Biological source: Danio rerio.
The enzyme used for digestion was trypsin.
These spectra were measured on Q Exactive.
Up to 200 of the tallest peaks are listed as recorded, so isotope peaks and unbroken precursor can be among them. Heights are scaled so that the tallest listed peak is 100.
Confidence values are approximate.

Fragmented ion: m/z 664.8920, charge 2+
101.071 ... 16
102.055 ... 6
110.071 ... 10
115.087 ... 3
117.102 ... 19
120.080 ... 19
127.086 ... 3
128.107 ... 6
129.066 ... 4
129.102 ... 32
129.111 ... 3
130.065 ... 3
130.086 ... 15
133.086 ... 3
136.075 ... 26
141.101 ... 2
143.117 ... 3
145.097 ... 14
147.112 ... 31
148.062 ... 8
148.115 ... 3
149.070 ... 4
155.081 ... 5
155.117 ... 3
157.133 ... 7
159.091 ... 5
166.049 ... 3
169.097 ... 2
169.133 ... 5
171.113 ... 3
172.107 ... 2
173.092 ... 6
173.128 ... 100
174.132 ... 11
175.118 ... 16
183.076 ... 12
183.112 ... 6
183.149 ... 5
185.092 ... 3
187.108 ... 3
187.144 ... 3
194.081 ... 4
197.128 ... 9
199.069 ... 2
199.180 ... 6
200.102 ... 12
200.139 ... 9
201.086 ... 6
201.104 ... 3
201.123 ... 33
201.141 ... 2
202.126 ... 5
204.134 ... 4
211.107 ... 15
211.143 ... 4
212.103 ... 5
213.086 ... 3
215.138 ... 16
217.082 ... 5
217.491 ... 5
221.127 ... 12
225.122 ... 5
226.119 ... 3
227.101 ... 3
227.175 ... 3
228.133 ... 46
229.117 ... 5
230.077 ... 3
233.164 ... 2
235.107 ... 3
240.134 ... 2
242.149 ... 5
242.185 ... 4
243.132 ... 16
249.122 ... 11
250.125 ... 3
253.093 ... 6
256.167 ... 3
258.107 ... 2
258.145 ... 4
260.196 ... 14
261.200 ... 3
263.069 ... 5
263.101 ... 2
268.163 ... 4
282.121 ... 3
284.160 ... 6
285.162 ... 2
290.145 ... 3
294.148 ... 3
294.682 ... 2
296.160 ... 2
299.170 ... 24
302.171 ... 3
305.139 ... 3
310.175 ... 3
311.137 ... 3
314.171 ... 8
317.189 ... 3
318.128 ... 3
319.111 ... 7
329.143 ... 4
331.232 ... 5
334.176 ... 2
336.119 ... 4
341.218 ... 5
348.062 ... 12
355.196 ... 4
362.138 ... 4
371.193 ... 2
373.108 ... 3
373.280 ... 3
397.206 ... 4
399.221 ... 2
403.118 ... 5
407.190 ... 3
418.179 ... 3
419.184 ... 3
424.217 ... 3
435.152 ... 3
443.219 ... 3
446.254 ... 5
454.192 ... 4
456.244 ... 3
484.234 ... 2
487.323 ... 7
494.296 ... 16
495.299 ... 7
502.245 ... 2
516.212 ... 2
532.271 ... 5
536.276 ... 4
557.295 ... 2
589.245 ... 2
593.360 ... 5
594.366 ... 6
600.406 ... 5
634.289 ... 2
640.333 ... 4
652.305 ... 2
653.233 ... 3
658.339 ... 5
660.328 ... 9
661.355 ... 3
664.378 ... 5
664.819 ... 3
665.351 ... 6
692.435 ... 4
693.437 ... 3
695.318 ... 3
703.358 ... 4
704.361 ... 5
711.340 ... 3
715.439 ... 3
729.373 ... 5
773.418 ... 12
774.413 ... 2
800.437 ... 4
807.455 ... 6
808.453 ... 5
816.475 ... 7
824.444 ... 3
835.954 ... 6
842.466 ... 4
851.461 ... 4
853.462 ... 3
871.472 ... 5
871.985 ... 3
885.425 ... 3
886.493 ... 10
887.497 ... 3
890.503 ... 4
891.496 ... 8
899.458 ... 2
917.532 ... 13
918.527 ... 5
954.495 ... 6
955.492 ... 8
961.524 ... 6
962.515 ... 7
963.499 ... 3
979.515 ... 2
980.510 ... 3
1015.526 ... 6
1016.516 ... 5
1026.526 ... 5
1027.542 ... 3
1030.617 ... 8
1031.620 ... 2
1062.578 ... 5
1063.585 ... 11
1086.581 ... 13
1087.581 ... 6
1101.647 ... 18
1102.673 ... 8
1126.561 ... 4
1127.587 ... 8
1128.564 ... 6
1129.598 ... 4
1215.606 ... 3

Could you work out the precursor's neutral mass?
1327.769 Da; that is (m/z − 1.00728) times 2.

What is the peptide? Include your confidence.
  VQALTTDINLIK	99%

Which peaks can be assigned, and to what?
101.07: Imm-Q | 129.10: y1-H2O | 130.09: y1-NH3 | 147.11: y1 | 148.12: y1 13C | 200.14: a2 | 211.11: b2-NH3 | 228.13: b2 | 242.19: y2-H2O | 260.20: y2 | 261.20: y2 13C | 299.17: b3 | 318.13: internal-TTD | 341.22: internal-INL | 373.28: y3 | 456.24: internal-DINL | 487.32: y4 | 600.41: y5 | 715.44: y6 | 729.37: b7 | 816.48: y7 | 824.44: b8-H2O | 842.47: b8 | 917.53: y8 | 1030.62: y9 | 1031.62: y9 13C | 1101.65: y10
Apparently also in the isolation window: TVTAM[+15.9949]DVVYALK, charge 2, m/z 663.85; its peaks: 201.12: b2 | 302.17: b3 | 331.23: y3 | 494.30: y4 | 593.36: y5 | 692.44: y6 | 807.46: y7 | 954.50: y8